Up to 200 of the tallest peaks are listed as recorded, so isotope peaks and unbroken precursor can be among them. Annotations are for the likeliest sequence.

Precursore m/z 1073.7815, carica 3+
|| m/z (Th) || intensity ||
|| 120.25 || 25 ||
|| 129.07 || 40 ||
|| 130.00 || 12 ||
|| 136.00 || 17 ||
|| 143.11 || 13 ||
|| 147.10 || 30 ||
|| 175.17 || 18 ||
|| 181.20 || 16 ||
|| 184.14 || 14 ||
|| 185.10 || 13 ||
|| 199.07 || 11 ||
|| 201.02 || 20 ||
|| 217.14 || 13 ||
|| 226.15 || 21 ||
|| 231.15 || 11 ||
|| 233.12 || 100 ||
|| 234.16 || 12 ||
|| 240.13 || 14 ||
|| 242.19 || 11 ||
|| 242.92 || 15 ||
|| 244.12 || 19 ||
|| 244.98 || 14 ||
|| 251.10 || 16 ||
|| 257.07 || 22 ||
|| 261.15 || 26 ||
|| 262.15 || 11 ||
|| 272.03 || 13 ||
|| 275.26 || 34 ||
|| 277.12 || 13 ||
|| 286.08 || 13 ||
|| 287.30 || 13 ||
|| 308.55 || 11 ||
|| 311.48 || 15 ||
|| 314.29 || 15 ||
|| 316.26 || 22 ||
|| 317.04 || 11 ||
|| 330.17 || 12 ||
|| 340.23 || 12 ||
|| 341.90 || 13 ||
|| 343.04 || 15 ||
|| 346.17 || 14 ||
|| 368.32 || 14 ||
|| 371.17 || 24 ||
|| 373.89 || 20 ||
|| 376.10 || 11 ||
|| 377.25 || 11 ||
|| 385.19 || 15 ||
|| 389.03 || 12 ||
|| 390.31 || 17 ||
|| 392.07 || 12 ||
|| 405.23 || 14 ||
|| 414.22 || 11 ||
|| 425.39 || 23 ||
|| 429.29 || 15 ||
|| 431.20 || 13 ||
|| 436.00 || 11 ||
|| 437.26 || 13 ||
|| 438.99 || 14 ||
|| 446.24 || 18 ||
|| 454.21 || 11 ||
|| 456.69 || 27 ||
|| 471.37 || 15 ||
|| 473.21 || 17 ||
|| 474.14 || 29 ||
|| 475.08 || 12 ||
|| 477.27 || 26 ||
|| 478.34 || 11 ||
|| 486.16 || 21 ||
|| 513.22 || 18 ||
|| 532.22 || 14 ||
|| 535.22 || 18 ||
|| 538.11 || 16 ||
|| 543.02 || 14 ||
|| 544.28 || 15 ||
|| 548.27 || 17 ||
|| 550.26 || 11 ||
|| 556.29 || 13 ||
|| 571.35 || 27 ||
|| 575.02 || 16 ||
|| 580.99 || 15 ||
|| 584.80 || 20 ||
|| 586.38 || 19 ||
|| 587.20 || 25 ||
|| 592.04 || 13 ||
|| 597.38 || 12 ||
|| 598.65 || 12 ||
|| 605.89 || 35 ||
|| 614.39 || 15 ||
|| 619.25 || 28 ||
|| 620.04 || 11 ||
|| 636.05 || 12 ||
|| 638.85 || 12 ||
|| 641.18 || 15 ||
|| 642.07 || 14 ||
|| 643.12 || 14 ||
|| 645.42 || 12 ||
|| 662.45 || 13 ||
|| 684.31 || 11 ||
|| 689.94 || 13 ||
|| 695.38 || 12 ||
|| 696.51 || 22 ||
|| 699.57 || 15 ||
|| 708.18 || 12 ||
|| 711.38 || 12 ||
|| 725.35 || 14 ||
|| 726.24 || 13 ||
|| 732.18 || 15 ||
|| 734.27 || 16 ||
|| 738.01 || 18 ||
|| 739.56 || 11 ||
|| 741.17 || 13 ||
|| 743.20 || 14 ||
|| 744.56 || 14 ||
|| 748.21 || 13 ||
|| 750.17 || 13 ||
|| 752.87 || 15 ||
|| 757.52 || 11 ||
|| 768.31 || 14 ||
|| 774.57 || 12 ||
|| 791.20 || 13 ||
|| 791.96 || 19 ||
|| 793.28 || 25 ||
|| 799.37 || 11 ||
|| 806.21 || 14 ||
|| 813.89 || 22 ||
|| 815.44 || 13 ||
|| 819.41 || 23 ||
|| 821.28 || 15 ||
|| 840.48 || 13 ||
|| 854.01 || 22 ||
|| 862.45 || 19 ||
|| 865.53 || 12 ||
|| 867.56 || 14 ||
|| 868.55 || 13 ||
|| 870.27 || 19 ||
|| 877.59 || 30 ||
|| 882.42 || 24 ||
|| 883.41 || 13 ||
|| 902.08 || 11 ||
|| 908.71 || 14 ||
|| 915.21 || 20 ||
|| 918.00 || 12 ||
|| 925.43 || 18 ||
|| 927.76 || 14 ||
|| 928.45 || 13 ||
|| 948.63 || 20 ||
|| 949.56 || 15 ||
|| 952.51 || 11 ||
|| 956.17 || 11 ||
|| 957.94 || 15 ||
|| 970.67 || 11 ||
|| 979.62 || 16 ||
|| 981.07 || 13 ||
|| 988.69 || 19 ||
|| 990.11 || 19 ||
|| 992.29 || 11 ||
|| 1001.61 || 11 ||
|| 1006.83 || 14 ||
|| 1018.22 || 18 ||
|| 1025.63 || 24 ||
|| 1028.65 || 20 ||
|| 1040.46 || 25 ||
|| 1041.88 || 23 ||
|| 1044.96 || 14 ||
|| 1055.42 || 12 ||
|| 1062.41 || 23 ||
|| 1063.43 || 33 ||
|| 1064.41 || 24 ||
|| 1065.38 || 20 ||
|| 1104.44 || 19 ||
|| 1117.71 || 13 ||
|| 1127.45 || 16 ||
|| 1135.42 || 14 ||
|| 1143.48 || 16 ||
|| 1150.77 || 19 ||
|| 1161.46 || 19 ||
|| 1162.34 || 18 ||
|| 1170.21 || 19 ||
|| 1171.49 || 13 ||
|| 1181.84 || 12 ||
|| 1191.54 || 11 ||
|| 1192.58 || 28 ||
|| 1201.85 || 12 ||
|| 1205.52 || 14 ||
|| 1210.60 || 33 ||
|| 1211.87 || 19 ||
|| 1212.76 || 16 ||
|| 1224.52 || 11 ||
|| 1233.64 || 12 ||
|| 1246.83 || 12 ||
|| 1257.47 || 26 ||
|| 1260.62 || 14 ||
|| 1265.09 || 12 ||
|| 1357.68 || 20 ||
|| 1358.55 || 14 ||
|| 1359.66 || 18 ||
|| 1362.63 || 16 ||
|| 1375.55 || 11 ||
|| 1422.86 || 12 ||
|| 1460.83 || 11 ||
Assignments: y1-H2O at 129.07 | y1 at 147.10 | a2 at 233.12 | b2 at 261.15 | y2 at 275.26 | y4 at 477.27 | y4 isotope at 478.34 | b5-H2O at 544.28 | y5 at 548.27 | y11++ at 605.89 | y6 at 619.25 | b7 at 819.41 | b15++ at 867.56 | y8 at 877.59 | y10 at 1063.43 | y10 isotope at 1064.41 | y11 at 1210.60 | y12 at 1357.68 | y12 isotope at 1358.55
Peptide call: FIEATKESDEDS[Phospho]DADEFFDAEEAASDKK
Match probability: 0.45
Not ruled out: FIEATKES[Phospho]DEDSDADEFFDAEEAASDKK (0.35); FIEAT[Phospho]KESDEDSDADEFFDAEEAASDKK (0.20)
Positional isomers that this scan does not fully resolve.
Protein match: Oxysterol-binding protein homolog 1 (SWH1, P35845) | Location: 701-728 | Precursor neutral mass: 3218.323 Da

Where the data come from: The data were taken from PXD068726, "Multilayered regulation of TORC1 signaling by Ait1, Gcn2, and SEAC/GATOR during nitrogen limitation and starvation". Sample: Saccharomyces cerevisiae. Cleavage enzyme: trypsin. The spectra were recorded on Orbitrap Fusion Lumos. Low-resolution MS/MS; allow 0.5 m/z on fragment masses.